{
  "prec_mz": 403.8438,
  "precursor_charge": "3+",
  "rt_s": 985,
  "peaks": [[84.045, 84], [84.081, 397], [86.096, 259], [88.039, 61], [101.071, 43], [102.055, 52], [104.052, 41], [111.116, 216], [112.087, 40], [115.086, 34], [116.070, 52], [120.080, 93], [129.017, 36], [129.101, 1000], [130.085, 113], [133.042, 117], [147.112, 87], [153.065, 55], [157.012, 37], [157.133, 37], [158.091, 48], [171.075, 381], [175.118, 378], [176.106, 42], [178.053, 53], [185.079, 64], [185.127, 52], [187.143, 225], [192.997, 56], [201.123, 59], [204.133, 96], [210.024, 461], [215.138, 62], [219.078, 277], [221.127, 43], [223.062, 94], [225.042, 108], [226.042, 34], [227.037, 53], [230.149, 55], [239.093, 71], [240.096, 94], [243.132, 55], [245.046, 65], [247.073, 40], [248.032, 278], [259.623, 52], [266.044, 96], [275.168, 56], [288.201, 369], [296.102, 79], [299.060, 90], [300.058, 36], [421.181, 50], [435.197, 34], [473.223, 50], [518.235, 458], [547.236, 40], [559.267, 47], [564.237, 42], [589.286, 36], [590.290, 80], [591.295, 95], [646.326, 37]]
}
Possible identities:
* DMESTKPMDR (98%)
Mods: none
Theoretical neutral mass: 1208.5166 Da
Precursor mass error: -5.8 ppm
Backbone bonds with an ion: 5 of 9
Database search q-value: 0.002
Source protein: Transcription-repair-coupling factor (mfd, A0A0K2GJ73)
Species: Nitrospira moscoviensis
Neutral mass: 1208.510 Da
Stretches of unproven order: D1-M2, E3-T5, M8-D9
Explained peaks: {"175.118": "y1", "421.181": "y3", "518.235": "y4", "259.623": "y4(2+)", "646.326": "y5", "247.073": "b2", "158.091": "y1-NH3", "473.223": "y8-H2O(2+)", "88.039": "a1", "219.078": "a2", "84.045": "immonium E-H2O", "84.081": "immonium K-NH3", "102.055": "immonium E", "104.052": "immonium M", "112.087": "immonium R-NH3"}

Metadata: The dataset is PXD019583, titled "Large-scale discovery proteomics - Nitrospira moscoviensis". Taxon: Nitrospira moscoviensis. Recorded for this sample: run type: fraction series; strain: M-1; genome: NZ_CP011801.1; material: cells; medium: NOB mineral salts medium with nitrite; setting: membrane bioreactor, steady state; extract: soluble protein fraction, high pH reversed-phase fractionated; fraction: high pH fraction 1. Peptides were produced with trypsin as the protease. Spectrometer: Q Exactive.